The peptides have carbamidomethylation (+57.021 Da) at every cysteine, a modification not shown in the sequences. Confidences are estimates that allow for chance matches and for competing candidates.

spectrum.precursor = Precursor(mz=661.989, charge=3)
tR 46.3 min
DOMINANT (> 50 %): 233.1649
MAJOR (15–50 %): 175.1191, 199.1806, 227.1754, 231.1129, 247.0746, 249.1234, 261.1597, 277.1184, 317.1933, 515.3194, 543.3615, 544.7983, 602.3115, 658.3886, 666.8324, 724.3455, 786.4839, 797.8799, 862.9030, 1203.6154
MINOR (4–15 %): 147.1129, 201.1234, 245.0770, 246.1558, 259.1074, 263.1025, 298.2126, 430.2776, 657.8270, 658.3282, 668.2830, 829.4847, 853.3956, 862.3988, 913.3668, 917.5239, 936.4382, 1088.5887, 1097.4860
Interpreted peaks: 175.1191 y1 | 246.1558 y2 | 317.1933 y3 | 430.2776 y4 | 543.3615 y5 | 658.3886 y6 | 786.4839 y7 | 917.5239 y8 | 1088.5887 y10 | 544.7983 y10²⁺ | 1203.6154 y11 | 602.3115 y11²⁺ | 666.8324 y12²⁺ | 724.3455 y13²⁺ | 797.8799 y14²⁺ | 862.3988 y15²⁺ | 261.1597 b2 | 657.8270 y12-H2O²⁺ | 853.3956 y15-H2O²⁺ | 233.1649 a2 | 199.1806 int. LL-CO | 227.1754 int. LL | 245.0770 int. DE | 249.1234 int. FE-CO | 259.1074 int. FE-H2O | 263.1025 int. FD | 277.1184 int. FE | 298.2126 int. LLA | 658.3282 y12-H2O²⁺ isotope | 862.9030 y15²⁺ isotope
Best hit: IFEFDEN(+0.98)GNMKDLLAAR
Match probability: 99%
Mods: deamidation on N7
Share of listed intensity explained: 83%
Bond coverage: 14 of 16
Protein match: Thiol:disulfide interchange protein (dsbC, B6EMW9)
Precursor neutral mass: 1982.945 Da
Order not shown by the fragments: I1-F2, G8-N9

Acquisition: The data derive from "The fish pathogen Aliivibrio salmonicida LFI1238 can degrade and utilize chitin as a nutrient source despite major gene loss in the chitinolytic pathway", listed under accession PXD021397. The sample was taken from Aliivibrio salmonicida LFI1238. Proteins were subjected to digestion with trypsin. Data were collected with HCD fragmentation on Q Exactive.